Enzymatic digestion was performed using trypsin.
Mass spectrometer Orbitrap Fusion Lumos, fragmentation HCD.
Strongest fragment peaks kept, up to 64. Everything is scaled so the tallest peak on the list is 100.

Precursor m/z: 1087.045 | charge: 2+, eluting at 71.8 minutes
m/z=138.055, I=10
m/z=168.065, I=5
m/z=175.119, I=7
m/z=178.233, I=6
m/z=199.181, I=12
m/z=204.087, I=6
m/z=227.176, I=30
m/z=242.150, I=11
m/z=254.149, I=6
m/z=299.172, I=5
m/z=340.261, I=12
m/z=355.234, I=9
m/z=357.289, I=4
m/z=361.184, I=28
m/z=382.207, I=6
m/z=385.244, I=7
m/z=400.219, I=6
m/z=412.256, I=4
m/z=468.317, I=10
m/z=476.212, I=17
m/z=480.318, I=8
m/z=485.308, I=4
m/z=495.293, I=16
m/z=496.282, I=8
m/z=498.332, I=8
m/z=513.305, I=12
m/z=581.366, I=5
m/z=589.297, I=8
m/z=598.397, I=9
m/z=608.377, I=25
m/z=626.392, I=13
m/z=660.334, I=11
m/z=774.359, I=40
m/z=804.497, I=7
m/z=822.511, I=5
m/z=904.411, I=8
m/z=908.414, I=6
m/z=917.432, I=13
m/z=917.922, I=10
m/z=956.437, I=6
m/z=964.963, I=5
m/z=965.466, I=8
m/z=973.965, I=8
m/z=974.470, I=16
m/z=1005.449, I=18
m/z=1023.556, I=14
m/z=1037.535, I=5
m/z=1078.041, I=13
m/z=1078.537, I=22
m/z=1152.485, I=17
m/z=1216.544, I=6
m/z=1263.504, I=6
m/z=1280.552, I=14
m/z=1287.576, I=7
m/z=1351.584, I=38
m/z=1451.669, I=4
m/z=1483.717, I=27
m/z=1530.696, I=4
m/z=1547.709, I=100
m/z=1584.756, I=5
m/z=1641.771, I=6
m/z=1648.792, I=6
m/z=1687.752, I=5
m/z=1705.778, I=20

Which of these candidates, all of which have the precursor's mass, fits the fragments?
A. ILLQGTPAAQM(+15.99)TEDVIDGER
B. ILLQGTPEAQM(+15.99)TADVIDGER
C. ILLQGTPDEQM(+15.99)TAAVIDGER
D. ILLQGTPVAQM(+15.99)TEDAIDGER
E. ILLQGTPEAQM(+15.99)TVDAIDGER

Best fit: D
How many b and y ions match? 13 for A, 13 for B, 14 for C, 20 for D and 14 for E.

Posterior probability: 99%
Explained peaks:
y1: 175.119
a2: 199.181
b2: 227.176
int(LQ): 242.150
int(LQG): 299.172
b3: 340.261
int(LLQ): 355.234
y3: 361.184
int(LQGT): 400.219
int(LLQG): 412.256
b4: 468.317
y4: 476.212
y5: 589.297
a6: 598.397
b6-H2O: 608.377
b6: 626.392
y6: 660.334
y14²⁺: 774.359
b8-H2O: 804.497
b8: 822.511
y8: 904.411
y17-H2O²⁺: 908.414
y17²⁺: 917.432
y18-H2O²⁺: 964.963
y18-H2O²⁺ isotope: 965.466
y18²⁺: 973.965
y18²⁺ isotope: 974.470
y9: 1005.449
precursor-H2O²⁺: 1078.041
precursor-NH3²⁺: 1078.537
y10: 1152.485
y11-CH4SO: 1216.544
y11: 1280.552
y12: 1351.584
y14-CH4SO: 1483.717
y14-NH3: 1530.696
y14: 1547.709
y15-CH4SO: 1584.756
y16-CH4SO: 1641.771
y16-H2O: 1687.752
y16: 1705.778